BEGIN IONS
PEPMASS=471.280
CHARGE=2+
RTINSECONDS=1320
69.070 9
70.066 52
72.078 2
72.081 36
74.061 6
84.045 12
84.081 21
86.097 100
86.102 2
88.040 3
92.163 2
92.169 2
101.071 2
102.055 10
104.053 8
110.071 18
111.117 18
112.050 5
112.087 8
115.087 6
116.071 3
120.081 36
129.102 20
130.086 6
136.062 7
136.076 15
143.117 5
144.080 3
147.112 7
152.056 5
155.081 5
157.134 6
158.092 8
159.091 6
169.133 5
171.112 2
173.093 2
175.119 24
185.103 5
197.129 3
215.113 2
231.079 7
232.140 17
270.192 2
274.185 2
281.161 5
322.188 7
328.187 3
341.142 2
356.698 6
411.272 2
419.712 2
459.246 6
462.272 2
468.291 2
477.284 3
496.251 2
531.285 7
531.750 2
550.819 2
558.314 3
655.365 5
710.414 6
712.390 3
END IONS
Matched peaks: y1+ = 175.119; y2+ = 232.140; y5+ = 531.285; b1+ = 185.103; b3+ = 411.272; b4+ = 468.291; b6+ = 710.414; y1-NH3+ = 158.092; y2-NH3+ = 215.113; b2-NH3+ = 281.161; a2+ = 270.192; precursor-H2O++ = 462.272; Imm-E-H2O = 84.045; Imm-L/I = 86.097; Imm-E = 102.055; Imm-R-NH3 = 112.087
Top candidate: (+27.99)-RLIGLEGR [75%]
Neutral mass: 940.545 Da

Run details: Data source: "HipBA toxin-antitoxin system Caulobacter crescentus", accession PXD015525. Derived from Caulobacter vibrioides NA1000. The sample: strain: NA1000; material: cells; genotype: wild type; time: exponential phase; medium: PYE; extract: SCX fraction, IMAC phosphopeptide enrichment. The digestion used trypsin. Setup: Q Exactive, HCD.